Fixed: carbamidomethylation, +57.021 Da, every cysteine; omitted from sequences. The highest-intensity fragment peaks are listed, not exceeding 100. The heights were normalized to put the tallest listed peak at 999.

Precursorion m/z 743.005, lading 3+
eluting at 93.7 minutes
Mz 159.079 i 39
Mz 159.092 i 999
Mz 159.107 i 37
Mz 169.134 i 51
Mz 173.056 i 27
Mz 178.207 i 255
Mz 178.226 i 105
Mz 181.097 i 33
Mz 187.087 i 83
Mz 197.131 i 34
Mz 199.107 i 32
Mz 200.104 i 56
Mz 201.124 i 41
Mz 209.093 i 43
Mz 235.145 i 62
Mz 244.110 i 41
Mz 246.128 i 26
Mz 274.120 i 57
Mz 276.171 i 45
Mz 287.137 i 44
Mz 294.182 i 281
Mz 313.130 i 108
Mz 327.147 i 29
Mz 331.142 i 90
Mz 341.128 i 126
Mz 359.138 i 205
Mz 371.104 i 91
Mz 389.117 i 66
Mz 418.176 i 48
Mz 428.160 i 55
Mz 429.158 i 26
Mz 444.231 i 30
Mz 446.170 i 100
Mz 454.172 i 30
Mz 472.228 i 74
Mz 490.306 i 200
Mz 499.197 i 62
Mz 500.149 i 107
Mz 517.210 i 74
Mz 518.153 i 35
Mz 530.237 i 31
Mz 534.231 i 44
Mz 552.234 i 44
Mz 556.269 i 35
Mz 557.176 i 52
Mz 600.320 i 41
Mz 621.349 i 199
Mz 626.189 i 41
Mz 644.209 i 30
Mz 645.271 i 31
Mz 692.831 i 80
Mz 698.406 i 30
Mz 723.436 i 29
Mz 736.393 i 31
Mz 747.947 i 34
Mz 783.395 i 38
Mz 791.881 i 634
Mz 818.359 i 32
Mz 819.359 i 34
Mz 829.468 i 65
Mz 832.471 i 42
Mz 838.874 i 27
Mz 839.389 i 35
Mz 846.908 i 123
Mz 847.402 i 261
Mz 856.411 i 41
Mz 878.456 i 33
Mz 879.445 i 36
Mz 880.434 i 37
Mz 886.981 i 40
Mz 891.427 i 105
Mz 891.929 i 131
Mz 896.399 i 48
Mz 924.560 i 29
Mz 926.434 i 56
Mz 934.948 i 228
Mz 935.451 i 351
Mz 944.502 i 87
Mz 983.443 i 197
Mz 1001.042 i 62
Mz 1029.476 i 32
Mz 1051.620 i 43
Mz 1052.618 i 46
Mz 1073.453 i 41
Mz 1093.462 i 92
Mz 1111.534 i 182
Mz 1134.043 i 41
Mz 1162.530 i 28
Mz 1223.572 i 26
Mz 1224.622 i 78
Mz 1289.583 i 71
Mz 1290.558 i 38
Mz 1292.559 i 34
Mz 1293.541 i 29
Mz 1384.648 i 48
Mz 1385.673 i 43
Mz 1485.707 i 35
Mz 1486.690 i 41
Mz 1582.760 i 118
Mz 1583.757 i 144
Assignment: N(deam)GWSAQPTCIKSCDMPVFK
How sure: near certain
PTMs: deamidation on N1 | Theoretical neutral mass: 2225.9908 Da | Cleavages seen: 15 of 18
Assignments:
m/z 159.079: int(SA)
m/z 159.092: imm(W)
m/z 173.056: b2
m/z 181.097: int(PT-H2O)
m/z 197.131: y3++
m/z 199.107: int(PT)
m/z 200.104: int(AQ)
m/z 244.110: int(GW)
m/z 246.128: int(WS-CO)
m/z 274.120: int(WS)
m/z 276.171: y2-H2O
m/z 287.137: int(SAQ)
m/z 294.182: y2
m/z 331.142: a3
m/z 341.128: b3-H2O
m/z 359.138: b3
m/z 418.176: a4
m/z 428.160: b4-H2O
m/z 446.170: b4
m/z 472.228: int(PTCI)
m/z 490.306: y4
m/z 499.197: b5-H2O
m/z 517.210: b5
m/z 556.269: y9++
m/z 600.320: int(PTCIK)
m/z 621.349: y5
m/z 645.271: b6
m/z 692.831: y11++
m/z 791.881: y13++
m/z 846.908: y14-H2O++
m/z 847.402: y14-NH3++
m/z 891.427: y15++
m/z 891.929: y15++ iso1
m/z 896.399: y7
m/z 926.434: y16-NH3++
m/z 934.948: y16++
m/z 935.451: y16++ iso1
m/z 983.443: y8
m/z 1111.534: y9
m/z 1224.622: y10
m/z 1384.648: y11
m/z 1485.707: y12
m/z 1582.760: y13
m/z 1583.757: y13 iso1

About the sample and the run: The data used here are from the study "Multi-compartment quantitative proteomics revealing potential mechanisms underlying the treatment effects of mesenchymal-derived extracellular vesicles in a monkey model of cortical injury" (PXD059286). In terms of species, the sample is from Macaca mulatta. The proteins had been digested by trypsin. Tandem mass spectra were obtained on Orbitrap Fusion Lumos by means of HCD fragmentation.